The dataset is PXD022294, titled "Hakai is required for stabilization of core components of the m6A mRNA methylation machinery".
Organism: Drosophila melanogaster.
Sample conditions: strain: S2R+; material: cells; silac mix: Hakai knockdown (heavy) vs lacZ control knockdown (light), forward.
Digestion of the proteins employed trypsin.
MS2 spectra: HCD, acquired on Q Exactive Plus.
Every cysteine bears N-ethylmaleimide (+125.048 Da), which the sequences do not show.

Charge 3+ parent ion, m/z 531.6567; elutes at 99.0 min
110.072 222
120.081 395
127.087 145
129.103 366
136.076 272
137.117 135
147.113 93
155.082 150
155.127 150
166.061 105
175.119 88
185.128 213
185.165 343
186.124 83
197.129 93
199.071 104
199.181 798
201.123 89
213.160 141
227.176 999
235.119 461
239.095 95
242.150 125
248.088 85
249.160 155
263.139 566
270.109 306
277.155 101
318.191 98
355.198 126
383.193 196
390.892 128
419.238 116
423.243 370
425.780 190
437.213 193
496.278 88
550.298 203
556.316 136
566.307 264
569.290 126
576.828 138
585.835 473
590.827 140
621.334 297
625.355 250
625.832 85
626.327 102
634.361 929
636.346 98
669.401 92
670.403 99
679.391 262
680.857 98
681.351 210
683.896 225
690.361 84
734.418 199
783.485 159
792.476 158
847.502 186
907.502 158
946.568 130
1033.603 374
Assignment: ILVPHSVLLALHDR[Label:13C(6)15N(4)]
Certainty: 99%
Modifications: a heavy SILAC label on R14; Error: +2.8 ppm; Protein: Set1/Ash2 histone methyltransferase complex subunit ASH2 (ash2, Q94545); Protein positions: 303-316; Order not fixed by the main ion series: H12-D13
Ion assignments:
y1 185.128
y3 437.213
y4 550.298
y5 621.334
y6 734.418
y7 847.502
y8 946.568
y9 1033.603
y10^2 585.835
y11^2 634.361
y11^3 423.243
y12^2 683.896
b2 227.176
y10-H2O^2 576.828
y11-H2O^2 625.355
a2 199.181
internal LV-CO 185.165
internal VP 197.129
internal LV 213.160
internal PH 235.119
immonium H 110.072